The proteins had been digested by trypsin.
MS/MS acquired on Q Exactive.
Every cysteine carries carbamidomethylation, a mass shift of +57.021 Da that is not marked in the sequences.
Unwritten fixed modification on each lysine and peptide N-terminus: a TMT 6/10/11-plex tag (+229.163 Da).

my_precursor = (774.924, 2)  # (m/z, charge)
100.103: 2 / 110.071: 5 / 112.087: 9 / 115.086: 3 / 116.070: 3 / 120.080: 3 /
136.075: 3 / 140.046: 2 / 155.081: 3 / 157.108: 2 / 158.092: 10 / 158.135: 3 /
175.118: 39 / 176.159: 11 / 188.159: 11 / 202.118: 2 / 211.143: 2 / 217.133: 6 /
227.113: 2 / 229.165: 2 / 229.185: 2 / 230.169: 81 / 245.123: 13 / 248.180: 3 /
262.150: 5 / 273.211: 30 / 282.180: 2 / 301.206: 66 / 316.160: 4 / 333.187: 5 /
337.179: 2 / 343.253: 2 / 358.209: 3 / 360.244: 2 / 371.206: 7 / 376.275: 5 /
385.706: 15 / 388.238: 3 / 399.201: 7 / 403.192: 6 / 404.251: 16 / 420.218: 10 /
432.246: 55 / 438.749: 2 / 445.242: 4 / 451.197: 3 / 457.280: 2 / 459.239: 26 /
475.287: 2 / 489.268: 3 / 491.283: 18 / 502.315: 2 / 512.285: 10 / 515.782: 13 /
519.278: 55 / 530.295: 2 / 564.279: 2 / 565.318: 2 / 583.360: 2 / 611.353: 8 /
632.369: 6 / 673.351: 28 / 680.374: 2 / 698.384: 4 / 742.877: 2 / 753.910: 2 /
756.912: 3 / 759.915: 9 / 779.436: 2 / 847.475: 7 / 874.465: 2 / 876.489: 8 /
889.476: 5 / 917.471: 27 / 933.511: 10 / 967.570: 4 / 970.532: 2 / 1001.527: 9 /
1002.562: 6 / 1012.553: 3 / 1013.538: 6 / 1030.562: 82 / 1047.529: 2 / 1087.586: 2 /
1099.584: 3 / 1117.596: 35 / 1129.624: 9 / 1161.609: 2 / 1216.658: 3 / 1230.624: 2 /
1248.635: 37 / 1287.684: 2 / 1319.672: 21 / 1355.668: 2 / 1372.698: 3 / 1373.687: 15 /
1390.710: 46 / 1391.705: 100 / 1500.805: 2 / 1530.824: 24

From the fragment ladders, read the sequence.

Since the precursor at m/z 774.924 has charge 2+, its neutral mass is 1547.833 Da.

We read the y series from the C-terminus, starting from water plus a proton (19.018):
y1 175.118: +156.100 = R
y2 262.150: +87.032 = S
y3 333.187: +71.037 = A
y4 420.218: +87.031 = S
y6 632.369: +212.151 = possibly L/I + V
y7 779.436: +147.067 = F
y8 876.489: +97.053 = P
y9 933.511: +57.022 = G
y11 1117.596: +184.085 = possibly P + S
y12 1248.635: +131.039 = M
Mass difference, last y ion to MH+: 300.21 = A with the terminal +229.16

b series, N-terminal residue first, counted from a proton (1.007):
b1 301.206: +300.199 = A with the terminal +229.16
b2 432.246: +131.040 = M
b3 519.278: +87.032 = S
b5 673.351: +154.073 = possibly G + P
b7 917.471: +244.120 = possibly F + P, or L/I + M
b8 1030.562: +113.091 = L/I
b9 1129.624: +99.062 = V
b10 1216.658: +87.034 = S
b11 1287.684: +71.026 = A
From the final b ion to the whole peptide (MH+ minus water): 243.15 = possibly R + S

Joining the ladders at b 519.278 and y 933.511: 97.06 = P

Matched peptide: AMSPGPFLVSASR. Calculated mass: 1547.833 Da. The steps do not tell L from I, so the letters chosen there are not shown by the ladders.

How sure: high
Annotation: y1 175.118, y2 262.150, y3 333.187, y4 420.218, y6 632.369, y7 779.436, y8 876.489, y8 2+ 438.749, y9 933.511, y10 2+ 515.782, y11 1117.596, y12 1248.635, b1 301.206, b2 432.246, b3 519.278, b5 673.351, b7 917.471, b8 1030.562, b9 1129.624, b10 1216.658, b11 1287.684, y1-H2O 157.108, y1-NH3 158.092, y2-NH3 245.123, y3-NH3 316.160, y4-NH3 403.192, y10-NH3 1013.538, y11-H2O 1099.584, y12-H2O 1230.624, b8-H2O 1012.553, a1 273.211, a2 404.251, a3 491.283, a7 889.476, a8 1002.562, int(PG) 155.081, int(PFL) 358.209, int(PGPF) 399.201, int(PFLV) 457.280, int(PGPFL) 512.285, int(PGPFLV) 611.353, imm(R-NH3) 112.087, imm(F) 120.080, tag ion 230.169